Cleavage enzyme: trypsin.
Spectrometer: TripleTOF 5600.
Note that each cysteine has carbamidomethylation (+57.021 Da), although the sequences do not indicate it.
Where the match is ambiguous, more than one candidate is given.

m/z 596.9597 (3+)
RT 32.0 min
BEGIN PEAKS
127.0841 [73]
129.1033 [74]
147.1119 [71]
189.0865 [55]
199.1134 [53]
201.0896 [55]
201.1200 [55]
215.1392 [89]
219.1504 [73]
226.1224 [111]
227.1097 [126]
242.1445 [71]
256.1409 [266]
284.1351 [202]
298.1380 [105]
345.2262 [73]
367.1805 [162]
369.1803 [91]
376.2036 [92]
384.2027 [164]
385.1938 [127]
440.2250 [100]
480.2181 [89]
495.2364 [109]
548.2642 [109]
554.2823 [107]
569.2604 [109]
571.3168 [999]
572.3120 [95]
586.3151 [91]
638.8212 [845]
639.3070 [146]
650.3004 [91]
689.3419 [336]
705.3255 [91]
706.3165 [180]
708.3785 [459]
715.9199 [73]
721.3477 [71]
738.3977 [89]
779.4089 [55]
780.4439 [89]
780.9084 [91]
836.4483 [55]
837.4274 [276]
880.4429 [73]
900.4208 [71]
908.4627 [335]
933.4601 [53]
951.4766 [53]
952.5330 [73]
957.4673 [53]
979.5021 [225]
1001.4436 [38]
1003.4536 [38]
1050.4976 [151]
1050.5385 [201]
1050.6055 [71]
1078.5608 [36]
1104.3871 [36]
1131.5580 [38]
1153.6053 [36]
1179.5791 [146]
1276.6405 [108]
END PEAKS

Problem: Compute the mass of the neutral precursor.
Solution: The value is 1787.857 Da, the product of (m/z − 1.00728) and 3.

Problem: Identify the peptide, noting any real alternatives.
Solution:
- AGPWTPEAAAEHPEAVR: 99%

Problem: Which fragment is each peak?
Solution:
  571.32 y5
  638.82 y12^2
  708.38 y6
  689.34 y13^2
  908.46 y8
  837.43 y7
  979.50 y9
  1050.54 y10
  1179.58 y11
  226.12 b3
  495.24 b5-18
  569.26 int(PEAAAE)
  1276.64 y12
  369.18 int(PEAA)
  345.23 y3
  201.09 int(EA)